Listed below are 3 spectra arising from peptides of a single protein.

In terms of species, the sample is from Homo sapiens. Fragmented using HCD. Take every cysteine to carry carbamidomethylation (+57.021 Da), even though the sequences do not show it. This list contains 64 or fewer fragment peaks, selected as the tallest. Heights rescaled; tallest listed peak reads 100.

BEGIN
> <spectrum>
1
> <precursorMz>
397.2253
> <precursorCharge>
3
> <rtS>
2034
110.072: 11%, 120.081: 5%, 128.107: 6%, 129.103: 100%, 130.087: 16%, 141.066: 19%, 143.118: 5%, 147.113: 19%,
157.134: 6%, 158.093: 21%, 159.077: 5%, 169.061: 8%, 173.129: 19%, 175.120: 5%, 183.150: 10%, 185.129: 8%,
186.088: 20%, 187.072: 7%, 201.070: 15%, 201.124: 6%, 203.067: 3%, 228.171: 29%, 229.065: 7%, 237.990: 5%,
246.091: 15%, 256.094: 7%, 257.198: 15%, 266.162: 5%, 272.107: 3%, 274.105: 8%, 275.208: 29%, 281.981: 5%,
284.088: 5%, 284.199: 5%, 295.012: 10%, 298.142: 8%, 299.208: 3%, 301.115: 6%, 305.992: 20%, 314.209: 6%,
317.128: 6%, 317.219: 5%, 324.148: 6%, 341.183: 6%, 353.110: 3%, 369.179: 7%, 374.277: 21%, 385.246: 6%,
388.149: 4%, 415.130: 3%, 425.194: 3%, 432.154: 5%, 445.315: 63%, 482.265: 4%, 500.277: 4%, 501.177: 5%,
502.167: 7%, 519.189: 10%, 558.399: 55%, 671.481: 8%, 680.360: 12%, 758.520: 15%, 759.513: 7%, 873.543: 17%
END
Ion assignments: 147.113 y1 +K, 275.208 y2 +K, 374.277 y3 +V, 445.315 y4 +A, 558.399 y5 +L, 671.481 y6 +I, 758.520 y7 +S, 873.543 y8 +D, 246.091 b2 +MN, 317.128 b3 +A, 432.154 b4 +D, 519.189 b5 +S, 129.103 y1-H2O, 130.087 y1-NH3, 257.198 y2-H2O, 229.065 b2-NH3, 415.130 b4-NH3, 501.177 b5-H2O, 502.167 b5-NH3, 256.094 ADS-H2O internal, 274.105 ADS internal, 284.199 LAV internal, 299.208 AVK internal, 301.115 NAD internal, 314.209 SIL internal, 385.246 SILA internal, 388.149 NADS internal
Candidate peptides:
1) MNADSILAVKK 99%

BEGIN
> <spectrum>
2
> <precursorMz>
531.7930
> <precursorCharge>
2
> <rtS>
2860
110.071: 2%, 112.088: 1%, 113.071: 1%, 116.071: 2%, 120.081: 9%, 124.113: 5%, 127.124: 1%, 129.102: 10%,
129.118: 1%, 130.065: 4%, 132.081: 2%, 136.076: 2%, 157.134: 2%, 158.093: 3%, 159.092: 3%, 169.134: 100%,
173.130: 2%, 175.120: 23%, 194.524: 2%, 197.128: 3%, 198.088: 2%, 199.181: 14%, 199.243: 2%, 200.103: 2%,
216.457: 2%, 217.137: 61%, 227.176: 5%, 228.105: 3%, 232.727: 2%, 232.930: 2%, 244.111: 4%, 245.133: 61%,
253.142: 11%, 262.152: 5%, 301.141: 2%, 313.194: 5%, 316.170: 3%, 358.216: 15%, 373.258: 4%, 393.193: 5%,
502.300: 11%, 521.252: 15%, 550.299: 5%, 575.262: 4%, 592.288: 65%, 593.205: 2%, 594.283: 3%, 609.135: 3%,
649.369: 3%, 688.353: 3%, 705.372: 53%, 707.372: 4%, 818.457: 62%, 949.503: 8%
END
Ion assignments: 175.120 y1 +R, 262.152 y2 +S, 393.193 y3 +M, 521.252 y4 +Q, 592.288 y5 +A, 705.372 y6 +L, 818.457 y7 +L, 949.503 y8 +M, 245.133 b2 +LM, 358.216 b3 +L, 158.093 y1-NH3, 575.262 y5-NH3, 688.353 y6-NH3, 217.137 a2, 199.181 LL-CO internal, 200.103 AQ internal, 227.176 LL internal, 112.088 imm(R-NH3)
Candidate peptides:
1) LMLLAQMSR 99%

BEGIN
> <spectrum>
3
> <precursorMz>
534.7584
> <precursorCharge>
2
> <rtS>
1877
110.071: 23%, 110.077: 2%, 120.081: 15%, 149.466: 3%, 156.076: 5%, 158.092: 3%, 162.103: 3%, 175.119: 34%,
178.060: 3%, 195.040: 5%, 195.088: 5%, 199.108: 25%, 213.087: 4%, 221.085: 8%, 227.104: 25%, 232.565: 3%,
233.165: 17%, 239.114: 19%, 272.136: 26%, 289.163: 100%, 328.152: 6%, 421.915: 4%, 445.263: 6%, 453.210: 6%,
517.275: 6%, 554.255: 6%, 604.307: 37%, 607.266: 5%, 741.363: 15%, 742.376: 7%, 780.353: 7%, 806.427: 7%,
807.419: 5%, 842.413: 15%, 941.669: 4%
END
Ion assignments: 175.119 y1 +R, 289.163 y2 +N, 517.275 y4 +LD, 604.307 y5 +S, 741.363 y6 +H, 842.413 y7 +T, 227.104 b2 +PE, 328.152 b3 +T, 780.353 b7, 158.092 y1-NH3, 272.136 y2-NH3, 199.108 a2, 239.114 TH internal, 453.210 HSLD internal, 110.071 imm(H)
Candidate peptides:
1) PETHSLDNR 99%

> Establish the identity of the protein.
Interferon alpha-1/13 (IFNA1, P01562).

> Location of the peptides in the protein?
PETHSLDNR (27-35), LMLLAQMSR (38-46), MNADSILAVKK (135-145).

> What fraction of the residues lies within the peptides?
Coverage: 29 of 189 residues, 15%.